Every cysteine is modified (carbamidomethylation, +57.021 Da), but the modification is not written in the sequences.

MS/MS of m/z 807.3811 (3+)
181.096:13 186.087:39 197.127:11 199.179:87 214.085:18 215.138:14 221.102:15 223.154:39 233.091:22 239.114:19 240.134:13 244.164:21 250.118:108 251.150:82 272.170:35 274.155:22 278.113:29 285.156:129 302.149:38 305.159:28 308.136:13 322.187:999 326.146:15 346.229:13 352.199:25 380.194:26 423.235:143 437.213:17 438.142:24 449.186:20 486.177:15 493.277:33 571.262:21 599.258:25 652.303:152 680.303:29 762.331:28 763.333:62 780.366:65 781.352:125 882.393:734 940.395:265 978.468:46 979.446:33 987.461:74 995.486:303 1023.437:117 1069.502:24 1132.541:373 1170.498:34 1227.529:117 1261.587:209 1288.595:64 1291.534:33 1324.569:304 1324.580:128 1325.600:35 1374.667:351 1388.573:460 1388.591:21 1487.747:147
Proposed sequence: VANYCSTHLLEHITTNEDFR
Confidence: 99%
Could also be: none close
PTMs: only the fixed ones; Molecular formula: C104H158N30O35S; Calculated mass: 2419.1227 Da; Precursor mass error: -0.5 ppm; Matched intensity: 63%; Protein: Protein phosphatase 1B (PPM1B, O75688); Protein positions: 67-86
Labelled peaks: 186.087 [internal AN]; 197.127 [internal IT-H2O]; 215.138 [internal IT]; 221.102 [internal TH-H2O]; 223.154 [internal HL-CO]; 239.114 [internal TH]; 250.118 [internal NY-CO]; 251.150 [internal HL]; 278.113 [internal NY]; 285.156 [b3]; 305.159 [y2-NH3]; 308.136 [internal STH-H2O]; 322.187 [y2]; 326.146 [internal STH]; 352.199 [internal THL]; 380.194 [internal LEH]; 437.213 [y3]; 438.142 [internal NYC]; 486.177 [internal CSTH]; 493.277 [internal HLLE]; 680.303 [y5]; 763.333 [y6-H2O]; 781.352 [y6]; 882.393 [y7]; 978.468 [y8-NH3]; 995.486 [y8]; 1132.541 [y9]; 1261.587 [y10]; 1288.595 [b11]; 1374.667 [y11]; 1487.747 [y12]

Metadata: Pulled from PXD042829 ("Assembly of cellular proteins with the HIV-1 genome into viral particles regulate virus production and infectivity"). Species of origin: Homo sapiens. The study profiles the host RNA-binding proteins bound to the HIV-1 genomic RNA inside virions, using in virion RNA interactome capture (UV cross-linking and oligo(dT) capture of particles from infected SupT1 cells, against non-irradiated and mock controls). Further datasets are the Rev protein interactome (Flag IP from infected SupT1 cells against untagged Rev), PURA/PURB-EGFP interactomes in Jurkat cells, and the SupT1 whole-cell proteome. The sample: strain: SupT1; material: Flag immunoprecipitate from cell lysate. Digestion was done with trypsin. Which instrument? Q Exactive. Fragment m/z values are singly charged equivalents where a charge could be assigned, and as recorded otherwise.